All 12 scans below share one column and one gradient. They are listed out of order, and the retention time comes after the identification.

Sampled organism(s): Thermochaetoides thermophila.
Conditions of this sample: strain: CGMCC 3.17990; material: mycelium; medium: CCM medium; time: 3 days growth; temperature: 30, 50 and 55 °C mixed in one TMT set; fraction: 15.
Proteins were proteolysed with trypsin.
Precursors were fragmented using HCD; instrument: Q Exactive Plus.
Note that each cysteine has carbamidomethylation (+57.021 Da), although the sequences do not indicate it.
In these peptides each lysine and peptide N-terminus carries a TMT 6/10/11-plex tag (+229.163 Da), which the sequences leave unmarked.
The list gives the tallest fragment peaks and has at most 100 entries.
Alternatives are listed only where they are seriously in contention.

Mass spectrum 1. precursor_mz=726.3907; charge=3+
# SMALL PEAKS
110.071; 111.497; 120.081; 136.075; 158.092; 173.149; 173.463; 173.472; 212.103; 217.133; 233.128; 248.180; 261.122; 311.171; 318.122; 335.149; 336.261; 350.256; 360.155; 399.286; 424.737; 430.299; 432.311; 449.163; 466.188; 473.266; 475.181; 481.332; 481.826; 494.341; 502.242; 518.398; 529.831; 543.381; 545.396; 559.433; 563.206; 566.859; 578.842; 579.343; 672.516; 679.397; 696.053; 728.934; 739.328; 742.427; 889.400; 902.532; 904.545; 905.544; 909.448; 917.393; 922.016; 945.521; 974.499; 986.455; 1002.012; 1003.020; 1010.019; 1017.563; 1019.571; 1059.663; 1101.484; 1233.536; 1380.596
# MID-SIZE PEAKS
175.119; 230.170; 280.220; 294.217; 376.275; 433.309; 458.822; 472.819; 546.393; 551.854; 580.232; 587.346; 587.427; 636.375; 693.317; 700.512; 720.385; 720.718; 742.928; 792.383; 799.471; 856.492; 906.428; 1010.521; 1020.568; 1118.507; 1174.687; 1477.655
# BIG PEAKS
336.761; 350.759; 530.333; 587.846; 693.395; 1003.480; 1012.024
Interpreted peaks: [(587.846, "b6 2+"), (1003.480, "y8"), (530.333, "b5 2+"), (693.395, "b8 2+"), (350.759, "b2 2+"), (693.317, "y5"), (294.217, "b1 2+"), (720.718, "p-NH3 3+"), (742.928, "b9 2+"), (1118.507, "y9"), (587.427, "b1"), (230.170, "tag ion"), (700.512, "b2"), (580.232, "y4"), (175.119, "y1"), (472.819, "b4 2+"), (906.428, "y7"), (792.383, "y6"), (1477.655, "y12"), (1174.687, "b6"), (720.385, "p-H2O 3+"), (799.471, "b10 2+"), (636.375, "b7 2+"), (856.492, "b11 2+"), (318.122, "y2-NH3"), (1233.536, "y10"), (475.181, "int. PFDD"), (212.103, "int. PN"), (986.455, "y8-NH3"), (563.206, "y4-NH3"), (311.171, "int. PNV"), (672.516, "a2"), (466.188, "y3"), (502.242, "y8 2+"), (1059.663, "b5"), (360.155, "int. PFD"), (449.163, "y3-NH3"), (335.149, "y2"), (559.433, "a1"), (889.400, "y7-NH3"), (120.081, "F immonium"), (1380.596, "y11"), (399.286, "b3 2+"), (739.328, "y12 2+"), (579.343, "b6-H2O 2+ isotope"), (1101.484, "y9-NH3"), (922.016, "b12 2+"), (578.842, "b6-H2O 2+"), (158.092, "y1-NH3")]
Match: KIPFDDPNVLNMCR (high)
Retention time: 25.6 min

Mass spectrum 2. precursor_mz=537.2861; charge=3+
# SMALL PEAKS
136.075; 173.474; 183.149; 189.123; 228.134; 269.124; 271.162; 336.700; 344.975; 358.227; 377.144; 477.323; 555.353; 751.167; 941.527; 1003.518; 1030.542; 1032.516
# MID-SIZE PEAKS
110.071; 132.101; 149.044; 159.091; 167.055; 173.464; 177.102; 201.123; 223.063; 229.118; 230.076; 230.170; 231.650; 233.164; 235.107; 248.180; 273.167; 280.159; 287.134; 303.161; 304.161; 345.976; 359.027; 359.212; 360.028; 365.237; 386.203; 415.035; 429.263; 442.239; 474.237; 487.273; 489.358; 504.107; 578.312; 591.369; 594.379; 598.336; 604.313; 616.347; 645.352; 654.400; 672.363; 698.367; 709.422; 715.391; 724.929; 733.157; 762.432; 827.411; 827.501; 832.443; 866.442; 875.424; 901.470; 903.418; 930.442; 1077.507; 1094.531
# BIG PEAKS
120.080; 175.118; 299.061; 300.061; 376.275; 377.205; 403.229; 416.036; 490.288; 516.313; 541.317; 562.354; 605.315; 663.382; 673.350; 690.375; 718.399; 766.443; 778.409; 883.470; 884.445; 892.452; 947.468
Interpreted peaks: [(605.315, "b3"), (403.229, "y3"), (516.313, "y4"), (120.080, "F immonium"), (541.317, "b3-CH4SO"), (663.382, "y5"), (778.409, "y6"), (718.399, "b4"), (947.468, "b6"), (883.470, "b6-CH4SO"), (175.118, "y1"), (892.452, "y7"), (377.205, "b1"), (490.288, "b2"), (230.170, "tag ion"), (304.161, "y2"), (875.424, "y7-NH3"), (201.123, "int. LD-CO"), (229.118, "int. LD"), (386.203, "y3-NH3"), (654.400, "b4-CH4SO"), (230.076, "int. ND"), (930.442, "b6-NH3"), (832.443, "b5"), (1094.531, "b7"), (1077.507, "b7-NH3"), (287.134, "y2-NH3"), (228.134, "int. IN"), (1030.542, "b7-CH4SO"), (377.144, "int. NDF")]
Match: M[Oxidation]LDINDFIVER (high)
Retention time: 30.5 min

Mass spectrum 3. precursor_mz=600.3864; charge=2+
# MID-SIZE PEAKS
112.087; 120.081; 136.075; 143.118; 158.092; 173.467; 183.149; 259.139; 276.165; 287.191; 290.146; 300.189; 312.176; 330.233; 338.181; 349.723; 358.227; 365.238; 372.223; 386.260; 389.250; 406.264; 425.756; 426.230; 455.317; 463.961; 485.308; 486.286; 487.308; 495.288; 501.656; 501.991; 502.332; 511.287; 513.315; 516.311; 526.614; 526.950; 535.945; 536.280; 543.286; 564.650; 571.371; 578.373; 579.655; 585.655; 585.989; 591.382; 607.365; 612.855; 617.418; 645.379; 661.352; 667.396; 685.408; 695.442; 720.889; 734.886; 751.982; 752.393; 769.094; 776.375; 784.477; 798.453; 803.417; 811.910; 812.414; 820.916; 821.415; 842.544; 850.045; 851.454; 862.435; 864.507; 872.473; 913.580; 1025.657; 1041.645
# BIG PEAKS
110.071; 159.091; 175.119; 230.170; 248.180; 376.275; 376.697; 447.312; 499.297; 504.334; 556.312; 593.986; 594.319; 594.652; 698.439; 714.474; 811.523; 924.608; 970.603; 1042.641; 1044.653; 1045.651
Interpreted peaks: [(698.439, "b5"), (175.119, "y1"), (230.170, "tag ion"), (811.523, "b6"), (924.608, "b7"), (486.286, "b3"), (259.139, "y2-NH3"), (591.382, "p-H2O 2+"), (1025.657, "b8"), (372.223, "y3-NH3"), (358.227, "b2"), (502.332, "y4"), (842.544, "y7"), (913.580, "y8"), (287.191, "b1"), (112.087, "R-NH3 immonium"), (276.165, "y2"), (158.092, "y1-NH3"), (330.233, "a2"), (485.308, "y4-NH3"), (389.250, "y3")]
Match: GAQLVLLTR (high)
Retention time: 23.6 min

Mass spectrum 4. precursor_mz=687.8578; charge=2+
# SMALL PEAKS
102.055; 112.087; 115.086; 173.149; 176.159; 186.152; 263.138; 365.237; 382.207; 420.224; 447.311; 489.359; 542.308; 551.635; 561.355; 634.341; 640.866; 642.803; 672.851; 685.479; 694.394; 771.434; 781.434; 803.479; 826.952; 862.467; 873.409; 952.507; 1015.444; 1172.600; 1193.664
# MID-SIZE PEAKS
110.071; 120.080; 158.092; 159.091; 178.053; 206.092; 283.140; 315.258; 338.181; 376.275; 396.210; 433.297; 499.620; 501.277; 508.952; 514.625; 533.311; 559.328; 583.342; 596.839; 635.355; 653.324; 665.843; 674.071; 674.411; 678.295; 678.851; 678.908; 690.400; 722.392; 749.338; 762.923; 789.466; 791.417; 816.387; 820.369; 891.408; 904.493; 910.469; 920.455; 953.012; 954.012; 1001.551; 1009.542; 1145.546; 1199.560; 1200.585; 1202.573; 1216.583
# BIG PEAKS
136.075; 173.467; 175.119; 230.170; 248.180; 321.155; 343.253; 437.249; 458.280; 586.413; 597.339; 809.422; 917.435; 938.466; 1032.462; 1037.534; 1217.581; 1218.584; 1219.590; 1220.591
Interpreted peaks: [(938.466, "b6"), (917.435, "y7"), (230.170, "tag ion"), (175.119, "y1"), (458.280, "b2"), (1037.534, "b7"), (1032.462, "y8"), (136.075, "Y immonium"), (437.249, "y3"), (321.155, "y2-NH3"), (343.253, "b1"), (809.422, "b5"), (678.851, "p-H2O 2+"), (722.392, "b4"), (1200.585, "b8"), (559.328, "b3"), (910.469, "a6"), (920.455, "b6-H2O"), (315.258, "a1"), (158.092, "y1-NH3"), (791.417, "b5-H2O"), (816.387, "y6"), (1009.542, "a7"), (653.324, "y5"), (338.181, "y2"), (1172.600, "a8"), (102.055, "E immonium"), (694.394, "a4"), (112.087, "R-NH3 immonium"), (420.224, "y3-NH3"), (263.138, "int. VY")]
Match: LDTYSEVYR (high)
Retention time: 19.9 min

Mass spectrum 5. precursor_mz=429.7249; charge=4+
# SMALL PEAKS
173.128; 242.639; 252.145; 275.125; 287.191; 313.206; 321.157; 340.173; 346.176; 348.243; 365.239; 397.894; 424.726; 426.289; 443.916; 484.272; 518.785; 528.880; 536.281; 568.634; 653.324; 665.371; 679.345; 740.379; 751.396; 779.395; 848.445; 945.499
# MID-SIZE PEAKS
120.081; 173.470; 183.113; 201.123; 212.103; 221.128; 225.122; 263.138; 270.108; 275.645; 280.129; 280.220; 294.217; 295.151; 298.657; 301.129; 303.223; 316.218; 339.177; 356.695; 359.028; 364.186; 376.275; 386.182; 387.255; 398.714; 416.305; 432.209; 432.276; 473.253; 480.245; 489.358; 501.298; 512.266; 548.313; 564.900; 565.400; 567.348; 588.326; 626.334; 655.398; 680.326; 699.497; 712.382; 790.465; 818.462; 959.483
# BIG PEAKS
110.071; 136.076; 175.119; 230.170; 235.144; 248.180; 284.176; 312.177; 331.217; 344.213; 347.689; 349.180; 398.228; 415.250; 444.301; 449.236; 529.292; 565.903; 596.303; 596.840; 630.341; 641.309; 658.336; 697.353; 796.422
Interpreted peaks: [(136.076, "Y immonium"), (697.353, "y5"), (235.144, "int. VY-CO"), (658.336, "b4"), (344.213, "b1"), (529.292, "b3"), (110.071, "H immonium"), (415.250, "b2"), (449.236, "y3"), (596.303, "y4"), (230.170, "tag ion"), (175.119, "y1"), (349.180, "y5 2+"), (796.422, "y6"), (312.177, "y2"), (630.341, "a4"), (641.309, "b4-NH3"), (263.138, "int. VY"), (480.245, "y7 2+"), (387.255, "a2"), (398.714, "y6 2+"), (225.122, "y3 2+"), (680.326, "y5-NH3"), (501.298, "a3"), (298.657, "y4 2+"), (201.123, "int. VT"), (959.483, "y7"), (295.151, "y2-NH3"), (316.218, "a1"), (386.182, "int. TFH"), (432.209, "y3-NH3"), (120.081, "F immonium"), (364.186, "int. YVT"), (512.266, "b3-NH3"), (183.113, "int. VT-H2O"), (340.173, "y5-H2O 2+"), (779.395, "y6-NH3"), (275.125, "int. HH"), (173.128, "int. VT-CO"), (346.176, "int. YVT-H2O"), (740.379, "b5-NH3"), (679.345, "y5-H2O")]
Match: NANEVYVTFHHR (high)
Retention time: 14.2 min

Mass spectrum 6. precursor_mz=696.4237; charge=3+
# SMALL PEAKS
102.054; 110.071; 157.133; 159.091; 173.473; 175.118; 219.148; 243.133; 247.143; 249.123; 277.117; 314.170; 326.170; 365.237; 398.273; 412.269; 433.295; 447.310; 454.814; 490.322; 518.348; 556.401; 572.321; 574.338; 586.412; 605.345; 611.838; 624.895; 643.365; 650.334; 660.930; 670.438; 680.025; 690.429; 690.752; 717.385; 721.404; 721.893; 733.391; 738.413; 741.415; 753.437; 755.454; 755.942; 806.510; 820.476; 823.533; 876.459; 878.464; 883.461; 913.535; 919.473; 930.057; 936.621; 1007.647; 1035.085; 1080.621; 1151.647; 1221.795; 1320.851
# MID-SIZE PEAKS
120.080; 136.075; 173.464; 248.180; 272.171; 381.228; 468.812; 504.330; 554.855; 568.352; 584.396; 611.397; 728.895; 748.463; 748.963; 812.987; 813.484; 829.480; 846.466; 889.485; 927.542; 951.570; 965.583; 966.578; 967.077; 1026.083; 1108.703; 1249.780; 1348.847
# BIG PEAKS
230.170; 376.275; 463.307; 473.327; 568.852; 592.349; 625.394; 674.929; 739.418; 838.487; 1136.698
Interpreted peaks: [(568.852, "b8 2+"), (739.418, "y4"), (625.394, "b9 2+"), (463.307, "y2"), (592.349, "y3"), (838.487, "y5"), (1136.698, "b8"), (674.929, "b10 2+"), (376.275, "y1"), (230.170, "tag ion"), (504.330, "b7 2+"), (120.080, "F immonium"), (1249.780, "b9"), (468.812, "b6 2+"), (951.570, "y6"), (813.484, "b12 2+ isotope"), (1348.847, "b10"), (812.987, "b12 2+"), (748.963, "b11 2+ isotope"), (748.463, "b11 2+"), (1108.703, "a8"), (1151.647, "y8"), (1320.851, "a10"), (1007.647, "b7"), (277.117, "int. FE"), (412.269, "b5 2+"), (574.338, "y3-H2O"), (1080.621, "y7"), (249.123, "int. FE-CO"), (806.510, "b5-NH3"), (219.148, "int. VF-CO"), (823.533, "b5"), (936.621, "b6"), (102.054, "E immonium"), (690.752, "p-NH3 3+"), (721.404, "y4-H2O"), (314.170, "int. IAE"), (820.476, "y5-H2O"), (243.133, "int. EI"), (247.143, "int. VF")]
Match: QRPIVIAEIVFESK (fairly high) or RQPIVIAEIVFESK (very low)
The peaks leave doubt about the order of one residue pair.
Retention time: 32.1 min

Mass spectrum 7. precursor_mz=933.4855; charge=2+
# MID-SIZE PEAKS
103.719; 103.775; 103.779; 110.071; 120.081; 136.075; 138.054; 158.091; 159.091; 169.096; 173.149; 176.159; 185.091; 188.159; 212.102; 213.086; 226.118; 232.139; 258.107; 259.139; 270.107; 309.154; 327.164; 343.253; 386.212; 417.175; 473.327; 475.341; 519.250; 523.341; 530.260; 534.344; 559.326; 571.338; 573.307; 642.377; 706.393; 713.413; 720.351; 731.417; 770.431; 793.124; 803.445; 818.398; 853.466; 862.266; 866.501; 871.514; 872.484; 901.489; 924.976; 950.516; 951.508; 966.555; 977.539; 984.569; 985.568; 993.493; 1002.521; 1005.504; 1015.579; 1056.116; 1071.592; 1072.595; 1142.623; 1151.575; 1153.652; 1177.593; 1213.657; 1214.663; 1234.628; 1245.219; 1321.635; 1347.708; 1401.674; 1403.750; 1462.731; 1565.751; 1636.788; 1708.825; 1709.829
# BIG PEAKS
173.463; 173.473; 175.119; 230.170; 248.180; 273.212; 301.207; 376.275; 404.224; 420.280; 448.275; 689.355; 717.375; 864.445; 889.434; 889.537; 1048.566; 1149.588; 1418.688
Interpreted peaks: [(1418.688, "y13"), (301.207, "b1"), (230.170, "tag ion"), (448.275, "b2"), (1149.588, "y10"), (717.375, "b5"), (404.224, "y3"), (420.280, "a2"), (175.119, "y1"), (689.355, "y6"), (273.212, "a1"), (889.434, "y8"), (864.445, "b6"), (1048.566, "b8"), (120.081, "F immonium"), (1565.751, "y14"), (1462.731, "b12"), (1002.521, "y9"), (1321.635, "y12"), (924.976, "p-NH3 2+"), (417.175, "int. FPGD"), (818.398, "y7"), (259.139, "y2-NH3"), (519.250, "y4"), (386.212, "y3-H2O"), (270.107, "int. PGD"), (1234.628, "b10"), (1347.708, "b11"), (530.260, "int. PGDFI"), (258.107, "int. AEG"), (158.091, "y1-NH3")]
Match: AFPGDFIAEGLDQTR (high)
Retention time: 32.1 min

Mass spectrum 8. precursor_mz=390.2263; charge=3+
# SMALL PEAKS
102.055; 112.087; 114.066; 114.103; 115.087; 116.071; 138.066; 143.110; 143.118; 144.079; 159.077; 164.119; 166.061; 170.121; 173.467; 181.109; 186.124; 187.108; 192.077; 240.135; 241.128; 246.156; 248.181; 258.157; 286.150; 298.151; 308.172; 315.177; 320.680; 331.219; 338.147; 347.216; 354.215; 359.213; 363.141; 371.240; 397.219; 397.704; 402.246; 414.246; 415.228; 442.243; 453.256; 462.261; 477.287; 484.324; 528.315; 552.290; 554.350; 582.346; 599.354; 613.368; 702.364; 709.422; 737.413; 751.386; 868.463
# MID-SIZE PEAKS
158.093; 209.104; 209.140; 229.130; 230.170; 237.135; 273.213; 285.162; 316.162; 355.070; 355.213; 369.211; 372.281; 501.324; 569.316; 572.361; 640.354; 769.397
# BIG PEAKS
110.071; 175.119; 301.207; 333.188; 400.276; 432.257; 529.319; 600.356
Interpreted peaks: [(110.071, "H immonium"), (529.319, "b3"), (432.257, "y4"), (600.356, "b4"), (333.188, "y3"), (400.276, "b2"), (175.119, "y1"), (301.207, "b1"), (230.170, "tag ion"), (501.324, "a3"), (285.162, "y5 2+"), (569.316, "y5"), (572.361, "a4"), (158.093, "y1-NH3"), (372.281, "a2"), (209.140, "int. HV-CO"), (229.130, "y2-NH3"), (316.162, "y3-NH3"), (273.213, "a1"), (209.104, "int. AH"), (640.354, "y6"), (369.211, "b5 2+"), (237.135, "int. HV"), (769.397, "y7"), (246.156, "y2"), (181.109, "int. AH-CO"), (414.246, "y4-H2O"), (415.228, "y4-NH3"), (112.087, "R-NH3 immonium"), (320.680, "y6 2+"), (159.077, "int. SA"), (582.346, "b4-H2O"), (102.055, "E immonium"), (737.413, "b5"), (868.463, "y8"), (187.108, "int. VS"), (709.422, "a5"), (308.172, "int. AHV"), (453.256, "b7-H2O 2+"), (552.290, "y5-NH3"), (751.386, "y7-H2O"), (338.147, "int. EAH"), (462.261, "b7 2+"), (315.177, "y3-H2O")]
Match: AVEAHVSAR (high)
Retention time: 7.5 min

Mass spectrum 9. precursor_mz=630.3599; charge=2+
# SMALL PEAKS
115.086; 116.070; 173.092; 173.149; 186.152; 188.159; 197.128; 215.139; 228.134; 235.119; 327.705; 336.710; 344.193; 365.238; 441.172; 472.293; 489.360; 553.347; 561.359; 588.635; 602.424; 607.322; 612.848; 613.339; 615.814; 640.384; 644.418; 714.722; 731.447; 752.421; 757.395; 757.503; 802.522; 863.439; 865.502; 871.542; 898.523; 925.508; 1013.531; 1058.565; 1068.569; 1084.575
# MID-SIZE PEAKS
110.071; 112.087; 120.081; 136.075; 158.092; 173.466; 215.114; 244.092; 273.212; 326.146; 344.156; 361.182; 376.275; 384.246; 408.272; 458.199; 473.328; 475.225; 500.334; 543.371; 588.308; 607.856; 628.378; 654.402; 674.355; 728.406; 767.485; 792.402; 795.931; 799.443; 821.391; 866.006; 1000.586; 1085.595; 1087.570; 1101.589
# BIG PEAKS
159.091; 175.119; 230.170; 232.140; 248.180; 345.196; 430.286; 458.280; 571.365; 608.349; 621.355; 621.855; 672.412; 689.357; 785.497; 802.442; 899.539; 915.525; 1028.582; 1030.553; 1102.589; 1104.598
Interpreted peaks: [(232.140, "y2"), (672.412, "b4"), (915.525, "y8"), (345.196, "b1"), (571.365, "b3"), (230.170, "tag ion"), (802.442, "y7"), (175.119, "y1"), (621.855, "p-H2O 2+ isotope"), (1028.582, "b7"), (458.280, "b2"), (785.497, "b5"), (899.539, "b6"), (621.355, "p-H2O 2+"), (689.357, "y6"), (430.286, "a2"), (654.402, "b4-H2O"), (158.092, "y1-NH3"), (1085.595, "b8"), (767.485, "b5-H2O"), (588.308, "y5"), (215.114, "y2-NH3"), (458.199, "y4-NH3"), (112.087, "R-NH3 immonium"), (244.092, "int. NE"), (475.225, "y4"), (1000.586, "a7"), (361.182, "y3"), (543.371, "a3"), (344.156, "y3-NH3"), (228.134, "int. LN"), (757.503, "a5"), (644.418, "a4"), (871.542, "a6"), (1068.569, "b8-NH3"), (197.128, "int. LT-H2O"), (215.139, "int. LT")]
Match: DILTLNEGR (high)
Retention time: 21.5 min

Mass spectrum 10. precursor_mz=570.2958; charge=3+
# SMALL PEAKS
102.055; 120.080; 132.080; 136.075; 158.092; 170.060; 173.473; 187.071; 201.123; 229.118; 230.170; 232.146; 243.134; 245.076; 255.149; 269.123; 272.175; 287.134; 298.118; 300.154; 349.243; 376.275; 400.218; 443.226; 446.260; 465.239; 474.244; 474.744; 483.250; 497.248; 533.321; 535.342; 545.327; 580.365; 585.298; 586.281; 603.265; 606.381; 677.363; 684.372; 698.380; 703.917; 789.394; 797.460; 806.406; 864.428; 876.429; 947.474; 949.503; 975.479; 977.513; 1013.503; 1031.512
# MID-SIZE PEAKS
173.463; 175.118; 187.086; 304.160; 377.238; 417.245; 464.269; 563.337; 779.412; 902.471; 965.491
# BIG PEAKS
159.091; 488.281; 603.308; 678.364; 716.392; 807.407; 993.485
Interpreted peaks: [(807.407, "b5"), (603.308, "y5"), (159.091, "W immonium"), (678.364, "b4"), (716.392, "y6"), (488.281, "y4"), (993.485, "b6"), (779.412, "a5"), (175.118, "y1"), (563.337, "b3"), (464.269, "b2"), (965.491, "a6"), (902.471, "y7"), (304.160, "y2"), (417.245, "y3"), (377.238, "b1"), (287.134, "y2-NH3"), (102.055, "E immonium"), (300.154, "int. IDA"), (230.170, "tag ion"), (535.342, "a3"), (245.076, "int. DE"), (586.281, "y5-NH3"), (400.218, "y3-NH3"), (229.118, "int. ID"), (585.298, "y5-H2O"), (120.080, "F immonium"), (158.092, "y1-NH3"), (975.479, "b6-H2O"), (545.327, "b3-H2O"), (446.260, "b2-H2O"), (1031.512, "y8"), (187.071, "int. DA"), (201.123, "int. ID-CO"), (243.134, "int. LE"), (789.394, "b5-H2O"), (698.380, "y6-H2O"), (349.243, "a1"), (1013.503, "y8-H2O"), (443.226, "y7-NH3 2+")]
Match: FSVDEWIDALER (high)
Retention time: 35.4 min

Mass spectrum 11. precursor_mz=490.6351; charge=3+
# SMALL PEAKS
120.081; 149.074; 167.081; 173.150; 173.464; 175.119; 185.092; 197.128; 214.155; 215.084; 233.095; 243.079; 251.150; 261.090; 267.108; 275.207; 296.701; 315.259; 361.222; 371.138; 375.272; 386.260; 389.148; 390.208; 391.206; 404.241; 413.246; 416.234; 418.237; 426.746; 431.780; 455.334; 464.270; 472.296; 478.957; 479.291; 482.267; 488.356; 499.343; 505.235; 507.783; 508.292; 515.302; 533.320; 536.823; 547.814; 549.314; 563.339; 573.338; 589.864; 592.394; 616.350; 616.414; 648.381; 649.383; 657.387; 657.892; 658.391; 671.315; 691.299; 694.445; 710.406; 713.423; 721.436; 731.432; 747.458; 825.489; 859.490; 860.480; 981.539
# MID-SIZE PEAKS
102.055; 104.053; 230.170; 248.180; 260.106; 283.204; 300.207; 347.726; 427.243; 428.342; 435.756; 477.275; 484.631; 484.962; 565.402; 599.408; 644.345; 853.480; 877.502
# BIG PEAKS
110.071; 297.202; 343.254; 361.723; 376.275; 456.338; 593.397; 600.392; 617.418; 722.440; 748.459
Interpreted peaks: [(456.338, "b2"), (361.723, "b4 2+"), (376.275, "y1"), (297.202, "b3 2+"), (110.071, "H immonium"), (617.418, "y3"), (593.397, "b3"), (748.459, "y4"), (600.392, "y3-NH3"), (722.440, "b4"), (343.254, "b1"), (427.243, "b5 2+"), (230.170, "tag ion"), (484.962, "p-NH3 3+"), (565.402, "a3"), (877.502, "y5"), (853.480, "b5"), (484.631, "p-H2O 3+"), (428.342, "a2"), (102.055, "E immonium"), (599.408, "y3-H2O"), (260.106, "int. MQ"), (104.053, "M immonium"), (731.432, "y4-NH3"), (315.259, "a1"), (694.445, "a4"), (233.095, "int. EM-CO"), (859.490, "y5-H2O"), (860.480, "y5-NH3"), (243.079, "int. EM-H2O"), (371.138, "int. EMQ-H2O"), (267.108, "int. HE"), (507.783, "y6 2+"), (981.539, "b6"), (482.267, "b6-H2O 2+"), (825.489, "a5"), (418.237, "b5-H2O 2+"), (389.148, "int. EMQ"), (251.150, "int. LH"), (261.090, "int. EM"), (547.814, "b7 2+")]
Match: LLHEMQIK (high)
Retention time: 21.0 min

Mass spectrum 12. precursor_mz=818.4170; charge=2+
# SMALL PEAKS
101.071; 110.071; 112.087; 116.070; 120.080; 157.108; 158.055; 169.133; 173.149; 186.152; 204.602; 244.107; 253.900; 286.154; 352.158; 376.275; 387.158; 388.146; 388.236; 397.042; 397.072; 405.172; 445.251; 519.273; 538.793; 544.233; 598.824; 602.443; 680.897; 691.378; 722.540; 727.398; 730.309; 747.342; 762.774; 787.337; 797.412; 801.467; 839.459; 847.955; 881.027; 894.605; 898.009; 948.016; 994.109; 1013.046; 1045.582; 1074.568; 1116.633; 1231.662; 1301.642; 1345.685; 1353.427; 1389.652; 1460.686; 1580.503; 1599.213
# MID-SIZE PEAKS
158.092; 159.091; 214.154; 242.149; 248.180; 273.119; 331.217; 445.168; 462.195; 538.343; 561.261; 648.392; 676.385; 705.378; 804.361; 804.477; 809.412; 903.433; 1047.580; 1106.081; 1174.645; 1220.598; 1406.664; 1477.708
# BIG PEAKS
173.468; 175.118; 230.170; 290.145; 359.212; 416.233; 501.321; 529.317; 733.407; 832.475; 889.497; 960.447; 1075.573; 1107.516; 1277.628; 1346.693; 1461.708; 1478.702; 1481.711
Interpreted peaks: [(290.145, "y2"), (175.118, "y1"), (1346.693, "b11"), (889.497, "b7"), (529.317, "b3"), (1107.516, "y10"), (1277.628, "y12"), (733.407, "b5"), (230.170, "tag ion"), (832.475, "b6"), (960.447, "y9"), (359.212, "b1"), (1075.573, "b8"), (501.321, "a3"), (1461.708, "b12"), (416.233, "b2"), (676.385, "b4"), (804.361, "y7"), (159.091, "W immonium"), (809.412, "p-H2O 2+"), (1174.645, "b9"), (1047.580, "a8"), (804.477, "a6"), (331.217, "a1"), (445.168, "y4-NH3"), (273.119, "y2-NH3"), (462.195, "y4"), (561.261, "y5"), (1220.598, "y11"), (903.433, "y8"), (648.392, "a4"), (158.092, "y1-NH3"), (1231.662, "b10"), (244.107, "int. GW"), (120.080, "F immonium"), (112.087, "R-NH3 immonium"), (747.342, "y6"), (730.309, "y6-NH3"), (387.158, "y3-H2O"), (787.337, "y7-NH3"), (388.146, "y3-NH3"), (405.172, "y3"), (388.236, "a2"), (544.233, "y5-NH3"), (157.108, "y1-H2O"), (286.154, "int. WV")]
Match: EGIFGVGWVGDDR (high)
Retention time: 30.9 min